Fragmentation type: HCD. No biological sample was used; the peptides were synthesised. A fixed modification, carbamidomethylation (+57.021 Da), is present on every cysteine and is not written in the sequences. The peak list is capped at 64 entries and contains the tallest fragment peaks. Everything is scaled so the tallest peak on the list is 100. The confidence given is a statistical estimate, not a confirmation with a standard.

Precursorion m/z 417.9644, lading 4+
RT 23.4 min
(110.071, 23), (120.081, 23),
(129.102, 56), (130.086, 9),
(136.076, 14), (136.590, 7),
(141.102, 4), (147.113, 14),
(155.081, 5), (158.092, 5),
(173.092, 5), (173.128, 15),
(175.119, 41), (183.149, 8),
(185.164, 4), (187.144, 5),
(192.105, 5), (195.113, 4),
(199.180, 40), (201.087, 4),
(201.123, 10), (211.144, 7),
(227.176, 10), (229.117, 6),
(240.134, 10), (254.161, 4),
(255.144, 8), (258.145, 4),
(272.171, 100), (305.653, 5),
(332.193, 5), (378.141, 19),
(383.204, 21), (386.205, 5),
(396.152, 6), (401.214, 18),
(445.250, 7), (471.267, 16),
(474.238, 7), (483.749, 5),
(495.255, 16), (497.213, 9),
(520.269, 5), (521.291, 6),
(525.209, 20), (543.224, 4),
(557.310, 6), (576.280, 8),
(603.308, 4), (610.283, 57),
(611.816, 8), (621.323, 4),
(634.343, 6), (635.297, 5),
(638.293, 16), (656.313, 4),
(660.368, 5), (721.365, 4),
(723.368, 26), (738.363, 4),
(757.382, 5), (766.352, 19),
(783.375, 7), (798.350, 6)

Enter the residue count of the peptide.
The peptide has 14 residues.

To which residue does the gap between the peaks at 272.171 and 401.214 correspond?
The spacing of 129.043 matches glutamate (E), whose residue mass is 129.043.

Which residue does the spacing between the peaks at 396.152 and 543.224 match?
The gap is 147.072, which matches phenylalanine (F), residue mass 147.068.

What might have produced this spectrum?
EEHFIQKAEGVEPR
Probability correct: 99%

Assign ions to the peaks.
- 272.17: y2
- 175.12: y1
- 120.08: imm. F
- 110.07: imm. H
- 383.20: y3-H2O
- 525.21: b4-H2O
- 378.14: b3-H2O
- 766.35: b6-H2O
- 401.21: y3
- 638.29: b5-H2O
- 201.12: internal-VE-CO
- 576.28: b10-H2O^2
- 255.14: y2-NH3
- 136.59: y2^2
- 229.12: internal-VE
- 557.31: y5
- 396.15: b3
- 386.21: internal-KAEG
- 173.09: internal-AE-CO
- 158.09: y1-NH3
- 757.38: y7
- 192.11: y3-H2O^2
- 543.22: b4
- 656.31: b5
- 254.16: y2-H2O
- 201.09: internal-AE